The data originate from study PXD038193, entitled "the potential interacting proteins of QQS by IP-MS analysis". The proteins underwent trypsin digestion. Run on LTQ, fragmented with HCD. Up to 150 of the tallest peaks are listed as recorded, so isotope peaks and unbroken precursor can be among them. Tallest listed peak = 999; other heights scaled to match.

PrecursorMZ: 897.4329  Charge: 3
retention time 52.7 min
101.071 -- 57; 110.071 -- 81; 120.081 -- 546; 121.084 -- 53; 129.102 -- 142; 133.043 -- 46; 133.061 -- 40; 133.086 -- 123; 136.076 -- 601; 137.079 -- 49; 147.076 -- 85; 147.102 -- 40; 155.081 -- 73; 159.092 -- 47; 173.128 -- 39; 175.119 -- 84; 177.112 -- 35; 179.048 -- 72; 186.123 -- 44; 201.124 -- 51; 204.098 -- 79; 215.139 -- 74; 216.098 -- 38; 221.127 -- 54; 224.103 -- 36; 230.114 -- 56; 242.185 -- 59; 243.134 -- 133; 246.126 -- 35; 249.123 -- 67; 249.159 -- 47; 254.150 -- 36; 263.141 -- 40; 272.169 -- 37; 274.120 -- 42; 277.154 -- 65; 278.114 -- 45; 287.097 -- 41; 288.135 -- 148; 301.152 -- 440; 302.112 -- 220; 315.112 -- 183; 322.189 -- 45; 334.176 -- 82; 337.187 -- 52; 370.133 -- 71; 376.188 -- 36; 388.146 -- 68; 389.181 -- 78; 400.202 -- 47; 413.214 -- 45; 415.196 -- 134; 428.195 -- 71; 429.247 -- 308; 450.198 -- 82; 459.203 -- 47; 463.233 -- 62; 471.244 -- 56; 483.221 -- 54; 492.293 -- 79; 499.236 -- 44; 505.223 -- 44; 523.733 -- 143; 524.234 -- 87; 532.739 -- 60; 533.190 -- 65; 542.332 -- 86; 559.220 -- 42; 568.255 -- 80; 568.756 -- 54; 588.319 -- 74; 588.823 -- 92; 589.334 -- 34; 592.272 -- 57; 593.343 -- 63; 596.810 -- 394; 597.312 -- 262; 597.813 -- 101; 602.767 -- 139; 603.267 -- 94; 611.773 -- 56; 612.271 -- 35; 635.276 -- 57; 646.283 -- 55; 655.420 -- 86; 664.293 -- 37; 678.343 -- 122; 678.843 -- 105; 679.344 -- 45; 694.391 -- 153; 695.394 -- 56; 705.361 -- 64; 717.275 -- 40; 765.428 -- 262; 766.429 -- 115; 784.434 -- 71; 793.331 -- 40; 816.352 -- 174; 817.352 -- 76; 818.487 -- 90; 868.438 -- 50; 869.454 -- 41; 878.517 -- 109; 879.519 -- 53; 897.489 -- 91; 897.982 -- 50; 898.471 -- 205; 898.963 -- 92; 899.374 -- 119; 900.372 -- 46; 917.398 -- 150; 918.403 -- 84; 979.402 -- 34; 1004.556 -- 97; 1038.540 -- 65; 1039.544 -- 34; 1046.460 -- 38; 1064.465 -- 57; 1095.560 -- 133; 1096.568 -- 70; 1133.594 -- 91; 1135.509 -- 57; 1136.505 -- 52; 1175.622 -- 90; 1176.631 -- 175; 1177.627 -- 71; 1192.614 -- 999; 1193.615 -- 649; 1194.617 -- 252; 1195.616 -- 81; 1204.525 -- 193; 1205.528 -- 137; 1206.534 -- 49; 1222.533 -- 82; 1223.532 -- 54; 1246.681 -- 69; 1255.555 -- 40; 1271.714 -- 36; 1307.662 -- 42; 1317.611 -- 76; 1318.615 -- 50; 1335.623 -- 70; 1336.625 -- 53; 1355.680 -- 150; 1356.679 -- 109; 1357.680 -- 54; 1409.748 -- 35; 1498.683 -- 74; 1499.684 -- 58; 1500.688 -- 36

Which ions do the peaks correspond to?
175.119 is y1, 322.189 is y2, 492.293 is y4, 593.343 is y5, 694.391 is y6, 765.428 is y7, 878.517 is y8, 1038.540 is y9, 1095.560 is y10, 1192.614 is y11, 596.810 is y11^2, 1355.680 is y12, 678.343 is y12^2, 559.220 is b4, 717.275 is b6, 816.352 is b7, 917.398 is b8, 459.203 is b8^2, 1064.465 is b9, 532.739 is b9^2, 1135.509 is b10, 568.255 is b10^2, 1222.533 is b11, 611.773 is b11^2, 1335.623 is b12, 1498.683 is b13, 450.198 is b8-H2O^2, 1046.460 is b9-H2O, 523.733 is b9-H2O^2, 1204.525 is b11-H2O, 602.767 is b11-H2O^2, 1317.611 is b12-H2O, 155.081 is int PG, 173.128 is int VT-CO, 201.124 is int VT, 221.127 is int TF-CO, 246.126 is int C[Carbamidomethyl]I-CO, 249.123 is int TF, 249.159 is int LY-CO, 274.120 is int C[Carbamidomethyl]I, 277.154 is int LY, 315.112 is int PGC[Carbamidomethyl], 428.195 is int PGC[Carbamidomethyl]I, 499.236 is int PGC[Carbamidomethyl]IA, 110.071 is Imm-H, 120.081 is Imm-F, 133.043 is Imm-C(cam), 136.076 is Imm-Y, 121.084 is Imm-F M+1, 137.079 is Imm-Y M+1, 524.234 is b9-H2O^2 M+1, 568.756 is b10^2 M+1, 597.312 is y11^2 M+1, 597.813 is y11^2 M+2, 603.267 is b11-H2O^2 M+1, 612.271 is b11^2 M+1, 678.843 is y12^2 M+1, 679.344 is y12^2 M+2, 695.394 is y6 M+1, 766.429 is y7 M+1, 817.352 is b7 M+1, 879.519 is y8 M+1, 918.403 is b8 M+1, 1039.544 is y9 M+1, 1096.568 is y10 M+1, 1136.505 is b10 M+1, 1193.615 is y11 M+1, 1194.617 is y11 M+2, 1195.616 is y11 M+3, 1205.528 is b11-H2O M+1, 1206.534 is b11-H2O M+2, 1223.532 is b11 M+1, 1318.615 is b12-H2O M+1, 1336.625 is b12 M+1, 1356.679 is y12 M+1, 1357.680 is y12 M+2, 1499.684 is b13 M+1, 1500.688 is b13 M+2

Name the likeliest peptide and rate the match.
YHEETGVTFASLYPGC[Carbamidomethyl]IATTGLFR
Confidence: very strong, 99%

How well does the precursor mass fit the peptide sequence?
A theoretical m/z of 897.4355 puts the error at -2.9 ppm.

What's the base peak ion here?
Identity of m/z 1192.614: y11 - the last 11 residues (PGCIATTGLFR), charge 1+.

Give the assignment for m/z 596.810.
You are looking at y11^2 at m/z 596.810, which corresponds to the last 11 residues (PGCIATTGLFR), charge 2+.